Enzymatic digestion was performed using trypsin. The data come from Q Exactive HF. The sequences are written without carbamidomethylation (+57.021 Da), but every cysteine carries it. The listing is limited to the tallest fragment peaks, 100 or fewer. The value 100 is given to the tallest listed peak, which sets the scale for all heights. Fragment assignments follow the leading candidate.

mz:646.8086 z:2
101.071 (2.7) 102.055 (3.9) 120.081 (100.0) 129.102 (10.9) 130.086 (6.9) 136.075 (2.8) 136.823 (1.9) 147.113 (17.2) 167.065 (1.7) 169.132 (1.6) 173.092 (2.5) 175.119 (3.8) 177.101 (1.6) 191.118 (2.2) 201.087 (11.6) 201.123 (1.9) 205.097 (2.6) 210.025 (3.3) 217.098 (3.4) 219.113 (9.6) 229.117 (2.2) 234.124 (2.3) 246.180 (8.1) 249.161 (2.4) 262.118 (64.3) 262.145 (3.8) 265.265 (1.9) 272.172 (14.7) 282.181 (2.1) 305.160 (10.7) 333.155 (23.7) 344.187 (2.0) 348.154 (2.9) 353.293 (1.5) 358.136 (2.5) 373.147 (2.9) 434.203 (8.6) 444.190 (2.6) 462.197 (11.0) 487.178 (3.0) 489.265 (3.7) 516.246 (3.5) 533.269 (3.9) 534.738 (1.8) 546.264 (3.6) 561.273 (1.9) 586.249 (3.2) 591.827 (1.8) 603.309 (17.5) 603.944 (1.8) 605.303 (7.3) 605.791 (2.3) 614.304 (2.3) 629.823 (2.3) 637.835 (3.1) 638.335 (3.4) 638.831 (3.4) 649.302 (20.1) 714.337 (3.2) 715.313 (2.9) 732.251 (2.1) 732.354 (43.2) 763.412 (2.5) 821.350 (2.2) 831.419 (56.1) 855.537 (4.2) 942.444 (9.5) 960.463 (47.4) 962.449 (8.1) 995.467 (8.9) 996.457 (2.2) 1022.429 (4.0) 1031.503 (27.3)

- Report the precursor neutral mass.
  (m/z − 1.00728) × 2 = 1291.603 Da.

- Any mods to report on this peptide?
  No reportable modification.

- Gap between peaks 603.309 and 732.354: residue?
  For a gap of 129.045, the match is glutamate (E), with residue mass 129.043.

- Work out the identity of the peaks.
  102.06 = imm. E, 120.08 = imm. F, 129.10 = y1-H2O, 130.09 = y1-NH3, 147.11 = y1, 173.09 = internal-AE-CO, 177.10 = internal-GF-CO, 191.12 = internal-FA-CO, 201.09 = internal-AE, 201.12 = internal-EV-CO, 205.10 = internal-GF, 219.11 = internal-FA, 229.12 = internal-EV, 234.12 = a3, 246.18 = y2, 262.12 = b3, 305.16 = a4, 333.16 = b4, 348.15 = internal-FAE, 358.14 = internal-ENN, 434.20 = a5, 444.19 = b5-H2O, 462.20 = b5, 487.18 = internal-ENNE, 489.27 = y4, 603.31 = y5, 714.34 = y6-H2O, 732.35 = y6, 831.42 = y7, 942.44 = y8-H2O, 960.46 = y8, 1031.50 = y9

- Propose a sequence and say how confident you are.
  GGFAEVENNEVK
Certainty: confident, 99%

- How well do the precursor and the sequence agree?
  theoretical_mz=646.8095; error=-1.4 ppm.

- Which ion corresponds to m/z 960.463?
  The peak at m/z 960.463 is assigned to y8, which represents the last 8 residues (EVENNEVK), charge 1+.

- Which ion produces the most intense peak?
  The ion at m/z 120.081 is imm. F, corresponding to the immonium ion of phenylalanine.

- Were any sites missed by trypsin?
  Zero.